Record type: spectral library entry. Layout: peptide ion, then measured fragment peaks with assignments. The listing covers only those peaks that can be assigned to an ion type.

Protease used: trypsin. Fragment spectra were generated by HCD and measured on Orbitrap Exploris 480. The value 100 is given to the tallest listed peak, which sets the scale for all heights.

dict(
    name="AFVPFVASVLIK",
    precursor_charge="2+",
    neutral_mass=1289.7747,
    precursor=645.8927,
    peakList=[(120.081, 22, "Imm-F"), (129.102, 4, "y1-H2O"), (130.086, 4, "y1-NH3"), (147.112, 10, "y1"), (169.133, 2, "internal-VP-CO"), (191.117, 68, "a2"), (197.128, 2, "internal-VP"), (217.133, 31, "internal-PF-CO"), (219.112, 100, "b2"), (219.149, 3, "internal-FV-CO"), (240.134, 3, "internal-VAS-H2O"), (245.128, 30, "internal-PF"), (247.144, 1, "internal-FV"), (258.144, 2, "internal-VAS"), (260.197, 6, "y2"), (300.191, 3, "internal-SVL"), (318.180, 6, "b3"), (344.196, 16, "internal-FVP"), (357.213, 2, "internal-VASV"), (371.229, 5, "internal-ASVL"), (373.280, 8, "y3"), (387.238, 2, "a4"), (413.275, 1, "internal-SVLI"), (415.233, 13, "b4"), (472.349, 4, "y4"), (487.307, 52, "y9++"), (502.264, 8, "internal-PFVAS"), (536.840, 3, "y10++"), (559.380, 10, "y5"), (601.333, 12, "internal-PFVASV"), (630.417, 26, "y6"), (729.486, 42, "y7"), (876.553, 29, "y8"), (955.595, 1, "y9-H2O"), (973.606, 80, "y9"), (1072.675, 4, "y10")]
)
Assignment confidence: confident, 99%